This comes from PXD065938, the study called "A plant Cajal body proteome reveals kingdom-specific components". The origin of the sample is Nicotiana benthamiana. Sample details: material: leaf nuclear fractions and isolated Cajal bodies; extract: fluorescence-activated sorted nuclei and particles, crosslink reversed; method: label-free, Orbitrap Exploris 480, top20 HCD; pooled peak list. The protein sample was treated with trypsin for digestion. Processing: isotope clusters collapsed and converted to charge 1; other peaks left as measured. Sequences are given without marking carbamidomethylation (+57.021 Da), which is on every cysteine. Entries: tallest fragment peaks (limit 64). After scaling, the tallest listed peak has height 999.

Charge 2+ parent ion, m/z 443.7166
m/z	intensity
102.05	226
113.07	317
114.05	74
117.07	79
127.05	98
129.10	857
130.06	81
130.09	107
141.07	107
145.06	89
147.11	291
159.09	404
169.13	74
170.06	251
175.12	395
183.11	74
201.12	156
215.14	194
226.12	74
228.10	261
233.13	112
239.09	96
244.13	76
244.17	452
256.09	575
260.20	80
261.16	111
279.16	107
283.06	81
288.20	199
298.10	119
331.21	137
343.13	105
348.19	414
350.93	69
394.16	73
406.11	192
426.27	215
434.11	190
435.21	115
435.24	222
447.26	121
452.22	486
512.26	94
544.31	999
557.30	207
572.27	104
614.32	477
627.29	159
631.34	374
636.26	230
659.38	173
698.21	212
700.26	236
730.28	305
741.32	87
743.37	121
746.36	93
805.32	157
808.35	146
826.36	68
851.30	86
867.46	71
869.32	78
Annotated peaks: 147.11: y(1) +K; 261.16: y(2) +N; 348.19: y(3) +S; 447.26: y(4) +V; 544.31: y(5) +P; 631.34: y(6) +S; 746.36: y(7) +D; 141.07: b(1) +[Delta:H(2)C(2)]-N; 256.09: b(2) +D; 343.13: b(3) +S; 129.10: y(1)-H2O; 130.09: y(1)-NH3; 244.13: y(2)-NH3; 113.07: a(1); 228.10: a(2); 435.21: prec-NH3^2
Proposed sequence: [Delta:H(2)C(2)]-NDSPVSNK
Estimated confidence: probable, 90%
Alternative assignments: n/a
PTMs: an acetaldehyde adduct on the N-terminus
Mass error: -0.6 ppm
Matched intensity: 38%
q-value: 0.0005
Precursor neutral mass: 885.419 Da